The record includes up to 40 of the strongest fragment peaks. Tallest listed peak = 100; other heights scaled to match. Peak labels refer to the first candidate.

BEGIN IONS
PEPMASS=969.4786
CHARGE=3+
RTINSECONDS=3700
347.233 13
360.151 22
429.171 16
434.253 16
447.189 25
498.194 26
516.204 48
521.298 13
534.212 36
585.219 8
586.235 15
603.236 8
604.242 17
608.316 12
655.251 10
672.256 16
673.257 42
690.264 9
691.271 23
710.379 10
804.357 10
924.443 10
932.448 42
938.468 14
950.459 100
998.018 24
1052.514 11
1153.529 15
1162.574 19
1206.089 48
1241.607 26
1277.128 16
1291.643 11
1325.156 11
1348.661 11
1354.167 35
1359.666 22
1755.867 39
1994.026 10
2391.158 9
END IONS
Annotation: y(13) 1359.666, y(17) 1755.867, y(19)^2 998.018, y(22)^2 1162.574, y(23)^2 1206.089, y(24)^2 1241.607, y(25)^2 1277.128, y(27)^2 1354.167
Call: AQGPAASAEEPK(+14.02)PVEAPAANSDQTVTVKE [0.40]
Precursor neutral mass: 2905.414 Da

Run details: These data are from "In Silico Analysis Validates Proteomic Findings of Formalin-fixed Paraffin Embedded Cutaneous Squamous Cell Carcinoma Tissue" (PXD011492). Biological source: Homo sapiens. The sample: material: skin tissue, formalin-fixed paraffin-embedded, laser-capture microdissected; clinical group: cutaneous squamous cell carcinoma tumor. Digest: trypsin. The peptides were measured on LTQ Orbitrap.